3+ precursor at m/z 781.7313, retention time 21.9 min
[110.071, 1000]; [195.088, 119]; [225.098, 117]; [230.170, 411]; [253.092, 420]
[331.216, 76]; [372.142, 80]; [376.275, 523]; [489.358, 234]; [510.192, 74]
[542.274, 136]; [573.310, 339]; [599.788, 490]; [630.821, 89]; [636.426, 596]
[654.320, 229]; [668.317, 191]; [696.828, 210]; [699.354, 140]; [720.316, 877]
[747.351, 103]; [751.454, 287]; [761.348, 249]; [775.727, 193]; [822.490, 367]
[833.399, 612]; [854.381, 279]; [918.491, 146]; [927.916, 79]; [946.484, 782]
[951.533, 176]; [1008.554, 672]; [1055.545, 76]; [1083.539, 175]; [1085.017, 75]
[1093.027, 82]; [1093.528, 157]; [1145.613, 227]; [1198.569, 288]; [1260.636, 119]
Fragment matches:
376.275,y1 +K[TMT6plex]
489.358,y2 +L
636.426,y3 +F
751.454,y4 +D
822.490,y5 +A
951.533,y6 +E
1008.554,y7 +G
1145.613,y8 +H
573.310,y8^2+
1260.636,y9 +D
630.821,y9^2+
699.354,y10^2+ +H
331.216,b1 +[TMT6plex]-T
720.316,b4 +NC[Carbamidomethyl]D
833.399,b5 +L
946.484,b6 +L
1083.539,b7 +H
542.274,b7^2+
1198.569,b8 +D
599.788,b8^2+
668.317,b9^2+ +H
696.828,b10^2+ +G
761.348,b11^2+ +E
854.381,b13^2+ +AD
927.916,b14^2+ +F
918.491,a6
1055.545,a7
775.727,precursor-18^3+
195.088,int HG
225.098,int HD-28
253.092,int HD
110.071,imm(H)
230.170,tag ion
Assignment: [TMT6plex]-TNC[Carbamidomethyl]DLLHDHGEADFLK[TMT6plex]
Reliability: very strong
Could also be: none
Modifications: a TMT 6/10/11-plex tag on the N-terminus, carbamidomethylation on C3 and a TMT 6/10/11-plex tag on K16
Chemical formula: C96[13C]8H161N25[15N]2O32S
Precursor error: -0.4 ppm
Taxon: Gallus gallus
Stretches of unproven order: N2-D4

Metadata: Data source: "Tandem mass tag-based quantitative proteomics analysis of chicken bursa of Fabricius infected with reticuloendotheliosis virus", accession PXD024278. Material from Gallus gallus was analysed. Experimental condition: strain: specific-pathogen-free chicken; material: bursa of Fabricius; fraction: 5. Protein digestion was performed with trypsin. Instrument: Q Exactive Plus (fragmentation by HCD).